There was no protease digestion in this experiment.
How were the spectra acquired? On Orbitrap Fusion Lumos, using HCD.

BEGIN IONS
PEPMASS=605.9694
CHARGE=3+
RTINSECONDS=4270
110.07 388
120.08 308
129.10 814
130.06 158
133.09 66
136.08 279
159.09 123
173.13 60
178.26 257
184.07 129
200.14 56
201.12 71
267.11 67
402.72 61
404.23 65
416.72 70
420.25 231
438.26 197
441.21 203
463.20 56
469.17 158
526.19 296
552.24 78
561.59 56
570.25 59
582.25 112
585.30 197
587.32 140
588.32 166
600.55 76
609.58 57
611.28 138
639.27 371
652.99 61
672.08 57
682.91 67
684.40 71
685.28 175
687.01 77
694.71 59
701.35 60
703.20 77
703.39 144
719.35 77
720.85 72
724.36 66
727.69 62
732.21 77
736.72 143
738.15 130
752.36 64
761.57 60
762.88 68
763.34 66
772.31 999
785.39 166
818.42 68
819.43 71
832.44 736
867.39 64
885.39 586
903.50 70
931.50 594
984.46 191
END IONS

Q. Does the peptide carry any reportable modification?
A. None.

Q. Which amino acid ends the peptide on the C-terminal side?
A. Aspartate, D.

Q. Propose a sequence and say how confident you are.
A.
* IGAKFWEVISDEHGID (almost certain, 99%)

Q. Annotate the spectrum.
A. 110.07 = imm(H); 120.08 = imm(F); 159.09 = imm(W); 173.13 = int(IS-28); 200.14 = int(AK); 201.12 = int(IS); 267.11 = int(EH); 404.23 = int(GAKF); 416.72 = b7^2+; 441.21 = y4; 463.20 = int(FWE); 469.17 = int(SDEH); 552.24 = y5-18; 570.25 = y5; 685.28 = y6; 703.39 = b6; 772.31 = y7; 785.39 = b14^2+; 832.44 = b7; 867.39 = y8-18; 885.39 = y8; 931.50 = b8; 984.46 = y9

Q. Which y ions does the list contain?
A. y4, y5, y6, y7, y8 and y9.

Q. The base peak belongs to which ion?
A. The peak at m/z 772.31 is the ion y7, which here means the last 7 residues (SDEHGID), charge 1+.

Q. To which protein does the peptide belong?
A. Tubulin beta-3 chain (TUBB3, Q13509), residues 16 to 31 (other genes whose proteins hold it: 5).

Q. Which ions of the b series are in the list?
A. b6, b7, b8 and b14.